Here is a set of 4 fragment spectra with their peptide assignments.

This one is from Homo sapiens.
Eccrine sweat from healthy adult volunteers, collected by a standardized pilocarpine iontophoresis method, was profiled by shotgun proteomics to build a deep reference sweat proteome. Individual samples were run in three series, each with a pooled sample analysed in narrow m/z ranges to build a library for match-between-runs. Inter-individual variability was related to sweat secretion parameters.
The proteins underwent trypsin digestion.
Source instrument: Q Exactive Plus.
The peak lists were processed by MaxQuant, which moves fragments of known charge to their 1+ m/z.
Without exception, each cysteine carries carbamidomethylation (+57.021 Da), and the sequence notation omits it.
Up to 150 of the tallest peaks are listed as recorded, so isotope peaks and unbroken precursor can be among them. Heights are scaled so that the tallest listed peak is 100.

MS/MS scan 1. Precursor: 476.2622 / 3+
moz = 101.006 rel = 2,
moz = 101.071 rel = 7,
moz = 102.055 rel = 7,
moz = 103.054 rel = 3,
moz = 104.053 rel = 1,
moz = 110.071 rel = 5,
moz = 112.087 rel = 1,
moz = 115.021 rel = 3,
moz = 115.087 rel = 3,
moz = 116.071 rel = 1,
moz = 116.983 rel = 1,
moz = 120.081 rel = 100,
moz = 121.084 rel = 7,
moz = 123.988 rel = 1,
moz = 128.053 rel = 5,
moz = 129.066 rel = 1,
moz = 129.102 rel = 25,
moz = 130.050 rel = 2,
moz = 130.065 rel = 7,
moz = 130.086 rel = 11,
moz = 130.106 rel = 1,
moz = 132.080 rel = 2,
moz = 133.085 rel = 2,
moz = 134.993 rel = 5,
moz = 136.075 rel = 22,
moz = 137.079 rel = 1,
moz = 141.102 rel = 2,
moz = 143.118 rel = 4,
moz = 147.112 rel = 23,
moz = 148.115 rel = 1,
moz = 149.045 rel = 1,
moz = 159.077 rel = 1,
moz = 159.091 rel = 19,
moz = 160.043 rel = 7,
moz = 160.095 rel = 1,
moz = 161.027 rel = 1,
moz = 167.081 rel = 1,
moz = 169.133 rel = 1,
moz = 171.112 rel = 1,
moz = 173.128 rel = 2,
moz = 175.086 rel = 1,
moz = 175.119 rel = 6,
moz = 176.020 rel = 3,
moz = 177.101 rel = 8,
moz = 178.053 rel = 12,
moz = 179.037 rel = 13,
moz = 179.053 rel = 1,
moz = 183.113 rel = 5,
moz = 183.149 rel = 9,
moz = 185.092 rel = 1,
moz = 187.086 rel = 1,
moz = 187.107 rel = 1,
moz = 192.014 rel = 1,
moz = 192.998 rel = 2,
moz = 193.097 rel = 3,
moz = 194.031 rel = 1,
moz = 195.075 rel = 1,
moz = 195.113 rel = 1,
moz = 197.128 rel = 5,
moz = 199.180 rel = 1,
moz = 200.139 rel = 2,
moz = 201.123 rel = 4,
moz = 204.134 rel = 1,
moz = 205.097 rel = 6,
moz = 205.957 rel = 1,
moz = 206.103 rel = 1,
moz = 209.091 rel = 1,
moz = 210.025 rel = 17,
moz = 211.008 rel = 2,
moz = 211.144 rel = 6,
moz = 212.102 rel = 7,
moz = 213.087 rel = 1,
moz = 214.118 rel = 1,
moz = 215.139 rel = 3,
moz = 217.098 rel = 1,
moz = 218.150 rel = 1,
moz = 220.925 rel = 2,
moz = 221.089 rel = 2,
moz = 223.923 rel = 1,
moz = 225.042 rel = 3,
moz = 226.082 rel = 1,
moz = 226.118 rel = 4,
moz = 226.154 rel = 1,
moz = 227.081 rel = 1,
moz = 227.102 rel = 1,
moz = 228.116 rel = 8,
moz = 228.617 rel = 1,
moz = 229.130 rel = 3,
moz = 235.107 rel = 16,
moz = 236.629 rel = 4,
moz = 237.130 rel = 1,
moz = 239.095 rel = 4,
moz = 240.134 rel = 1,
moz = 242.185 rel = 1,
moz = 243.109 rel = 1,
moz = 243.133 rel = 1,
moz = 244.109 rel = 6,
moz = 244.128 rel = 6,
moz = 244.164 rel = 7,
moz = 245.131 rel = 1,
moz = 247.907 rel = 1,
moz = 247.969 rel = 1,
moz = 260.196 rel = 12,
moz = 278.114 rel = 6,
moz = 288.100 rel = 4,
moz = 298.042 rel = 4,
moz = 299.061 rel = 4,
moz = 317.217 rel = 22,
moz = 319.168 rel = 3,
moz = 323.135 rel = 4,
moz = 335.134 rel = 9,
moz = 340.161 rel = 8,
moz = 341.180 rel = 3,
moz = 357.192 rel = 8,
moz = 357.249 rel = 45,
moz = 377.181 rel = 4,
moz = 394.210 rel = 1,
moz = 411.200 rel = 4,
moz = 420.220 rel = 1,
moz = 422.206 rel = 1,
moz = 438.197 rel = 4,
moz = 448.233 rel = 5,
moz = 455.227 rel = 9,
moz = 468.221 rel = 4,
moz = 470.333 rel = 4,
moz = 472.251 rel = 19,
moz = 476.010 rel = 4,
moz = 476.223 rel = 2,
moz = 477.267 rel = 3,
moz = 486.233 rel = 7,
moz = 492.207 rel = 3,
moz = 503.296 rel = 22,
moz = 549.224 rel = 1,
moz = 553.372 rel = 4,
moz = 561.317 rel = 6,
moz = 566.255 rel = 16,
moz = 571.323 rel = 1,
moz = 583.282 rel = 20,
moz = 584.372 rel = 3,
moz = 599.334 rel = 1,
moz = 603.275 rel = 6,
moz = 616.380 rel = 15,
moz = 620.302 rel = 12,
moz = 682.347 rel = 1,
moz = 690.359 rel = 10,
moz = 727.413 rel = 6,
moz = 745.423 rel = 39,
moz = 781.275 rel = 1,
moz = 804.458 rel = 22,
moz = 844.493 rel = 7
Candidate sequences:
1. KDPNQVELWGLK (confidence 0.99)
Modified residues: none
Molecular formula: C65H103N17O19
Mass error: +2.2 ppm
Taxon: Homo sapiens
Precursor neutral mass: 1425.765 Da
Fragment matches: 101.071 is immonium Q, 102.055 is immonium E, 129.102 is y(1)-H2O+, 130.086 is y(1)-NH3+, 147.112 is y(1)+, 148.115 is y(1)+ M+1, 159.091 is immonium W, 160.095 is immonium W M+1, 226.118 is b(2)-H2O+, 227.102 is b(2)-NH3+, 228.116 is b(4)++, 228.617 is b(4)++ M+1, 242.185 is y(2)-H2O+, 244.128 is b(2)+, 245.131 is b(2)+ M+1, 260.196 is y(2)+, 317.217 is y(3)+, 340.161 is int PNQ, 341.180 is b(3)+, 357.192 is int LWG, 438.197 is b(4)-NH3+, 455.227 is b(4)+, 486.233 is int ELWG, 503.296 is y(4)+, 566.255 is b(5)-NH3+, 583.282 is b(5)+, 616.380 is y(5)+, 682.347 is b(6)+, 727.413 is y(6)-H2O+, 745.423 is y(6)+, 844.493 is y(7)+

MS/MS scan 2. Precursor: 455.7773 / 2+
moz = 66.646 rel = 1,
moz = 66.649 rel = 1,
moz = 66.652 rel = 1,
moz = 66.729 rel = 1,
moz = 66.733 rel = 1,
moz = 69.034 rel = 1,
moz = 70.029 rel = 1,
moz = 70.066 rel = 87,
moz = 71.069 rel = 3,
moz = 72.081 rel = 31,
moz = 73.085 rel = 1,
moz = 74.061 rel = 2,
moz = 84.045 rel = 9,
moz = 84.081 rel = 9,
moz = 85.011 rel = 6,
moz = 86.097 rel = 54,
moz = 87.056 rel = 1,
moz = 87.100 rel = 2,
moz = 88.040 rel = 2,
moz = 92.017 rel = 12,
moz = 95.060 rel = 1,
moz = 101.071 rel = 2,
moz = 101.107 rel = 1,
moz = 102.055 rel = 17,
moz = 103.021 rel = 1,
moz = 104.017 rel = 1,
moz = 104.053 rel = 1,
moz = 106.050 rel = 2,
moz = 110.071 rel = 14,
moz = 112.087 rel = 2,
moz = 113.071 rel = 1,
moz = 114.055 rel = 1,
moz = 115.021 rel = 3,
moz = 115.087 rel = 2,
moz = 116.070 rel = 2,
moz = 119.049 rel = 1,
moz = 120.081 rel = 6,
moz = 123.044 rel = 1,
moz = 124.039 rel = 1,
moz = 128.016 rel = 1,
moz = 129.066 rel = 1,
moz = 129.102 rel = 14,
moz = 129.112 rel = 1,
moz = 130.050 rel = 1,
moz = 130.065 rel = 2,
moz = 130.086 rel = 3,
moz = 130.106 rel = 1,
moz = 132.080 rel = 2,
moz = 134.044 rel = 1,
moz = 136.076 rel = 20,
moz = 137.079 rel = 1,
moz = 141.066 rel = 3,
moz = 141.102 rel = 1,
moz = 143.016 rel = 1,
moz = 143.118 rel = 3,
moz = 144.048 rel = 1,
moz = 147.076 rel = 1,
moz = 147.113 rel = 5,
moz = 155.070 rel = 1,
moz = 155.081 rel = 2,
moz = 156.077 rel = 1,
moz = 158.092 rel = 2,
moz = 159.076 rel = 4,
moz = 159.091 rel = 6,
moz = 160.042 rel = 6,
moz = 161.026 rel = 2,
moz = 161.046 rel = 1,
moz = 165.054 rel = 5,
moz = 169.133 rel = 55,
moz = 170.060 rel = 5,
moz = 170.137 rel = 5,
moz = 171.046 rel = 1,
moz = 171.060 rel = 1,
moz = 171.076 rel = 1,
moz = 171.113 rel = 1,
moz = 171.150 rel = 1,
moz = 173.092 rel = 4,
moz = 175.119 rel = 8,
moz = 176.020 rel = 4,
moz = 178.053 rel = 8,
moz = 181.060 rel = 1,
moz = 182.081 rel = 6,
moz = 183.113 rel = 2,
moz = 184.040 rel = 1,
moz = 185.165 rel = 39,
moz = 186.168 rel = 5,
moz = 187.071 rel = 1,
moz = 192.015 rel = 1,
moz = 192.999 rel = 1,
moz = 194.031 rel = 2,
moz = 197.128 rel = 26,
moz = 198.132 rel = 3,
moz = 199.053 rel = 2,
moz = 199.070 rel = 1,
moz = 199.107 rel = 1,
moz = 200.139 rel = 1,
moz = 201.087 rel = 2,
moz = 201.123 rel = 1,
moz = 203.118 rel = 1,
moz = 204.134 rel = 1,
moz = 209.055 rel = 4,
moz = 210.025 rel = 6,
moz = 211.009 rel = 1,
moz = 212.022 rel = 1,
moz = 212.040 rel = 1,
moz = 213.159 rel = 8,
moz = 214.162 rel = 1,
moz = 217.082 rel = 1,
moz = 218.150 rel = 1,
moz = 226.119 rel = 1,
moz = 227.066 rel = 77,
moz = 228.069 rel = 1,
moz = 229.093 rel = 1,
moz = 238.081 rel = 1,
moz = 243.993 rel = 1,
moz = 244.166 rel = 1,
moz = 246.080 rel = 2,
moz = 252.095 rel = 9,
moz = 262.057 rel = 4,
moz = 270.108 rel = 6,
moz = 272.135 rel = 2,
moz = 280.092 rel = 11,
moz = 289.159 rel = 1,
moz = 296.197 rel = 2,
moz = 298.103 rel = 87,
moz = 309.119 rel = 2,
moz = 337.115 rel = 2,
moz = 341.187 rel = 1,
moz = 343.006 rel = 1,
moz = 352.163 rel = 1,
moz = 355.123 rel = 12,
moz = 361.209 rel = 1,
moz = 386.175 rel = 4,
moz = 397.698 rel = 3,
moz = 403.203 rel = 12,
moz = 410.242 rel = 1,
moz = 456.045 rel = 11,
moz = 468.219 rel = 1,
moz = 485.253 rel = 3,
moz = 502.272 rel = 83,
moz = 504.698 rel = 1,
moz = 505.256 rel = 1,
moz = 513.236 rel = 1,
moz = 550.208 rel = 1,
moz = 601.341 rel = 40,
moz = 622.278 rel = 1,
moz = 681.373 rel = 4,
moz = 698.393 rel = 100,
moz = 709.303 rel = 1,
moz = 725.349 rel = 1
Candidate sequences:
1. LVPVVNNR (confidence 0.99)
Modified residues: none
Molecular formula: C40H71N13O11
Mass error: +0.5 ppm
Taxon: Homo sapiens
Precursor neutral mass: 909.540 Da
Fragment matches: 70.066 is immonium P, 71.069 is immonium P M+1, 72.081 is immonium V, 73.085 is immonium V M+1, 86.097 is immonium L/I, 87.056 is immonium N, 87.100 is immonium L/I M+1, 112.087 is immonium R-NH3, 129.112 is immonium R, 158.092 is y(1)-NH3+, 169.133 is int VP-CO, 170.137 is int VP-CO M+1, 175.119 is y(1)+, 185.165 is a(2)+, 186.168 is a(2)+ M+1, 197.128 is int VP, 198.132 is int VP M+1, 213.159 is b(2)+, 214.162 is b(2)+ M+1, 229.093 is int NN, 272.135 is y(2)-NH3+, 289.159 is y(2)+, 296.197 is int VPV, 341.187 is y(6)-NH3++, 386.175 is y(3)-NH3+, 403.203 is y(3)+, 502.272 is y(4)+, 601.341 is y(5)+, 681.373 is y(6)-NH3+, 698.393 is y(6)+

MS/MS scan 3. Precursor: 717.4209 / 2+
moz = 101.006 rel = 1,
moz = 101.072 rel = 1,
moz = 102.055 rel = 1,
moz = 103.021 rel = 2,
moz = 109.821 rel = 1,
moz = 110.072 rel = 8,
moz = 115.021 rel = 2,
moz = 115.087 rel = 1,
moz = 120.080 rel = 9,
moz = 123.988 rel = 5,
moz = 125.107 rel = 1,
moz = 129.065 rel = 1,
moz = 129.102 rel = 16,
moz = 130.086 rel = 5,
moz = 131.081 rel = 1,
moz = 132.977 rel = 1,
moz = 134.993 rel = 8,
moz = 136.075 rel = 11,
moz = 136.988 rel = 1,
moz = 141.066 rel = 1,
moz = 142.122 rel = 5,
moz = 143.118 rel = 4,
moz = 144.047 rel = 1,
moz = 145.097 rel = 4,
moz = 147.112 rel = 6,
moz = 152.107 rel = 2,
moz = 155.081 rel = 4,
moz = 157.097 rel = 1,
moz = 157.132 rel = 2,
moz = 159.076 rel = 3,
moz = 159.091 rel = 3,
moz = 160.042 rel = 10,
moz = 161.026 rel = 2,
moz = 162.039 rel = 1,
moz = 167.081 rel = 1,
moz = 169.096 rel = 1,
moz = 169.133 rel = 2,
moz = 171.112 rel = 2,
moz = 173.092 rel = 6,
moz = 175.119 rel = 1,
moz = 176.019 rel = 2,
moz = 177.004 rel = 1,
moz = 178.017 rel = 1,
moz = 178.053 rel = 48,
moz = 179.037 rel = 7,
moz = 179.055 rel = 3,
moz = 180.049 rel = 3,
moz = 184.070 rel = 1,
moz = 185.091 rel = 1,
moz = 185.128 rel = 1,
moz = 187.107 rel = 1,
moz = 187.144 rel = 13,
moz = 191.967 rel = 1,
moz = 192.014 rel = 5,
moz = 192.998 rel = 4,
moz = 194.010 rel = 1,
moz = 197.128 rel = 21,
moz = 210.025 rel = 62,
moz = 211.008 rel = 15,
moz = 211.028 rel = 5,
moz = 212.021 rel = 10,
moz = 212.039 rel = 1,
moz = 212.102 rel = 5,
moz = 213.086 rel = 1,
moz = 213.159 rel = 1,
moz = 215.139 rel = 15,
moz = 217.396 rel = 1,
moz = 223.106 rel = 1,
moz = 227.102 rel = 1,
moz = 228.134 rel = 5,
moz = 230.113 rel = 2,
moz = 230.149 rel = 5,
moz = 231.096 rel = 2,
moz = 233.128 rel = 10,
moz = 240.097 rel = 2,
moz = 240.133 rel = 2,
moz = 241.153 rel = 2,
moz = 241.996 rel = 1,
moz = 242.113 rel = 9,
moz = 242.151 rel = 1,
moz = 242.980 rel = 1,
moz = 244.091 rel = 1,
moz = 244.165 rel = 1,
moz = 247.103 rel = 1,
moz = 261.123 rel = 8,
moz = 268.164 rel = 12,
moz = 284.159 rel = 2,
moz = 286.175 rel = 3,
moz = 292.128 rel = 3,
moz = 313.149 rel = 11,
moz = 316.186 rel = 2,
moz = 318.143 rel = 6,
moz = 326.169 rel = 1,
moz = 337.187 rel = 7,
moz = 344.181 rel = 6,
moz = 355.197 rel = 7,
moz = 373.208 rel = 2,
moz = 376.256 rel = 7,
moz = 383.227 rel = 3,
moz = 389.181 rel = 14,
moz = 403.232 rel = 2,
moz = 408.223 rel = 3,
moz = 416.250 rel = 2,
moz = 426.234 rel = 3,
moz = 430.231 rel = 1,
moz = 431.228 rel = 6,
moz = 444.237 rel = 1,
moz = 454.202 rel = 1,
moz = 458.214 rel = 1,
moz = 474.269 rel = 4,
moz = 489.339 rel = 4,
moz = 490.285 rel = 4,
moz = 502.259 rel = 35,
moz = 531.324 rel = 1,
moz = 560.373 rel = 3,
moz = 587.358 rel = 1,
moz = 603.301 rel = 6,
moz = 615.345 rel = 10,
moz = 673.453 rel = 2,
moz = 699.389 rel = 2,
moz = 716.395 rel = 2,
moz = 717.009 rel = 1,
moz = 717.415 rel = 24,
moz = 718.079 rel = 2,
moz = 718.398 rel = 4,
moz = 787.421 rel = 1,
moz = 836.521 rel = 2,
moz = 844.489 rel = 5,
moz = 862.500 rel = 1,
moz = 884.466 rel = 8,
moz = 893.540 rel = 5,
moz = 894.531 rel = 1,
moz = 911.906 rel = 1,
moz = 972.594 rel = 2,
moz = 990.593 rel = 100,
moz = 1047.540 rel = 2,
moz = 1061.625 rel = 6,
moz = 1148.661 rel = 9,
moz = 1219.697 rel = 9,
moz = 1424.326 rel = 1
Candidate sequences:
1. LTASAPGYLAITKK (confidence 0.99)
Modified residues: none
Molecular formula: C66H112N16O19
Mass error: -1.2 ppm
Taxon: Homo sapiens
Precursor neutral mass: 1432.827 Da
Fragment matches: 129.102 is y(1)-H2O+, 130.086 is y(1)-NH3+, 136.075 is immonium Y, 147.112 is y(1)+, 187.144 is a(2)+, 197.128 is b(2)-H2O+, 212.102 is int ASA-H2O, 215.139 is b(2)+, 230.113 is int ASA, 268.164 is b(3)-H2O+, 286.175 is b(3)+, 313.149 is int SAPG, 318.143 is int PGY, 355.197 is b(4)-H2O+, 373.208 is b(4)+, 376.256 is y(3)+, 389.181 is int APGY, 416.250 is a(5)+, 426.234 is b(5)-H2O+, 431.228 is int PGYL, 444.237 is b(5)+, 489.339 is y(4)+, 531.324 is y(10)++, 560.373 is y(5)+, 615.345 is int PGYLAI, 673.453 is y(6)+, 717.415 is precursor++, 836.521 is y(7)+, 893.540 is y(8)+, 972.594 is y(9)-H2O+, 990.593 is y(9)+, 1061.625 is y(10)+, 1148.661 is y(11)+, 1219.697 is y(12)+

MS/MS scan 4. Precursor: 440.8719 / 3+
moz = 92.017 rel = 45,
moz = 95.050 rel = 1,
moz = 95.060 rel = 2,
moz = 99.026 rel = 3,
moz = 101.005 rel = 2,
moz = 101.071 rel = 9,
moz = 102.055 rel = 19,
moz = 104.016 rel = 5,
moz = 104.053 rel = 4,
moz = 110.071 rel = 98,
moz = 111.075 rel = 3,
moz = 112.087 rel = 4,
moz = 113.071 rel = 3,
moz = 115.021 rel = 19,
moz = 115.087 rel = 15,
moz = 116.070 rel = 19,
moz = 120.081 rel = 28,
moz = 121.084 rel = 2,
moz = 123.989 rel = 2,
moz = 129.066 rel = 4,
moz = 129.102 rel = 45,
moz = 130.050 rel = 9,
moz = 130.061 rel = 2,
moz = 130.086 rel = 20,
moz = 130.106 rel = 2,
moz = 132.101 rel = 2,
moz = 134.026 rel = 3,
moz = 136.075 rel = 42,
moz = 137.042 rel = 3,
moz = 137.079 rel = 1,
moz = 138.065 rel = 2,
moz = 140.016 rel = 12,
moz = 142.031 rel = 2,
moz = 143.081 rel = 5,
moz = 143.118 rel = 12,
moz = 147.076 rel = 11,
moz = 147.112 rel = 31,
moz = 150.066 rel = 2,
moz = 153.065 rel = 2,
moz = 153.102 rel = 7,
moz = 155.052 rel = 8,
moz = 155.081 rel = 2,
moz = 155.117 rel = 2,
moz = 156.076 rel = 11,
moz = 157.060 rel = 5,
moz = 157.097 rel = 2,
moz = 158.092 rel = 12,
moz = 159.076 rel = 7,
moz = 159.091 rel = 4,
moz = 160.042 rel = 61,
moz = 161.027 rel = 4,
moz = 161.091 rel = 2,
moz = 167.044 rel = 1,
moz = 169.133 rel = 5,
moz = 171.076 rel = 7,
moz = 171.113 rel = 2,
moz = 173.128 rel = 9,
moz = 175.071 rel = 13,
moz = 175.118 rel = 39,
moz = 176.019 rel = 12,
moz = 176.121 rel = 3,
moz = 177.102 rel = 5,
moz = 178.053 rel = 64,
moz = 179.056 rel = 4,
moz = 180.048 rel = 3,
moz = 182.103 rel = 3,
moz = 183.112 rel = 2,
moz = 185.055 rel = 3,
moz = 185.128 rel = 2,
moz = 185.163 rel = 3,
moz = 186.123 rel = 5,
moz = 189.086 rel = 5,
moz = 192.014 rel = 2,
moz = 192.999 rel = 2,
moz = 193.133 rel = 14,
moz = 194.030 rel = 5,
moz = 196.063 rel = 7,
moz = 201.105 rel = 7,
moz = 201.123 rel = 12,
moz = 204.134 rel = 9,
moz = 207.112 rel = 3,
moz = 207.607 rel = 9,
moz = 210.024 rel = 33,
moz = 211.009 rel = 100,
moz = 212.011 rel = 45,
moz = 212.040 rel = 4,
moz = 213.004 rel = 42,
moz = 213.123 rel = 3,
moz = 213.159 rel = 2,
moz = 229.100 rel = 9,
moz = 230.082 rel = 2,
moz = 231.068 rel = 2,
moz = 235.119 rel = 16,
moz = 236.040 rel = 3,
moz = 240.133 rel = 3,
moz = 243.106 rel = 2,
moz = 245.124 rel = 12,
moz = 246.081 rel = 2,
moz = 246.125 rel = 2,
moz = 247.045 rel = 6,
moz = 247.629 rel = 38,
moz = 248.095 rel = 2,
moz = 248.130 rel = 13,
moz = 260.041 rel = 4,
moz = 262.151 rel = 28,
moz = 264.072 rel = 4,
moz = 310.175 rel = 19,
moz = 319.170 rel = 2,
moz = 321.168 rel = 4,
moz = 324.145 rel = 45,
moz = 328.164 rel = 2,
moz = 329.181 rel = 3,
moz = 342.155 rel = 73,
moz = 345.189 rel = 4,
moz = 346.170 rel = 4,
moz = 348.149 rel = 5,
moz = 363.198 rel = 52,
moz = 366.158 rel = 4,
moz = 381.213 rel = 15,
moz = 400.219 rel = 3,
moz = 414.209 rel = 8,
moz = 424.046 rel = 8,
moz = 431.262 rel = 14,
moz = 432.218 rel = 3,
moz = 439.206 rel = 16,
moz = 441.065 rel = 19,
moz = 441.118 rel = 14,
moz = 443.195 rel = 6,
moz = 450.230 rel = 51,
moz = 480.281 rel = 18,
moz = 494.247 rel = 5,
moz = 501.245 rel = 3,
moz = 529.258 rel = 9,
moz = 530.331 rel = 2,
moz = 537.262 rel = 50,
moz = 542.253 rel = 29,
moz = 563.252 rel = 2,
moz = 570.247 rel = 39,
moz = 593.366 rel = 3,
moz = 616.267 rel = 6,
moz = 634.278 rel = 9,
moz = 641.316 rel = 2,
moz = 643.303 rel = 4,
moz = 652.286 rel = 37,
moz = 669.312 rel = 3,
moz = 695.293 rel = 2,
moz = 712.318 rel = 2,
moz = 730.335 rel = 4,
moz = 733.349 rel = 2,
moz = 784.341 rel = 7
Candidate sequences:
1. GFHPMVDSSTSR (confidence 0.99)
Modified residues: none
Molecular formula: C55H85N17O19S
Mass error: +0.8 ppm
Taxon: Homo sapiens
Precursor neutral mass: 1319.594 Da
Fragment matches: 104.053 is immonium M, 110.071 is immonium H, 111.075 is immonium H M+1, 112.087 is immonium R-NH3, 120.081 is immonium F, 121.084 is immonium F M+1, 158.092 is y(1)-NH3+, 175.118 is y(1)+, 176.121 is y(1)+ M+1, 177.102 is a(2)+, 182.103 is y(3)++, 245.124 is y(2)-NH3+, 246.125 is y(2)-NH3+ M+1, 262.151 is y(2)+, 324.145 is b(3)-H2O+, 342.155 is b(3)+, 345.189 is y(3)-H2O+, 346.170 is y(3)-NH3+, 363.198 is y(3)+, 366.158 is int HPM, 432.218 is y(4)-H2O+, 439.206 is b(4)+, 443.195 is int PMVD, 450.230 is y(4)+, 537.262 is y(5)+, 542.253 is a(5)+, 570.247 is b(5)+, 634.278 is y(6)-H2O+, 641.316 is a(6)+, 652.286 is y(6)+, 669.312 is b(6)+, 733.349 is y(7)-H2O+, 784.341 is b(7)+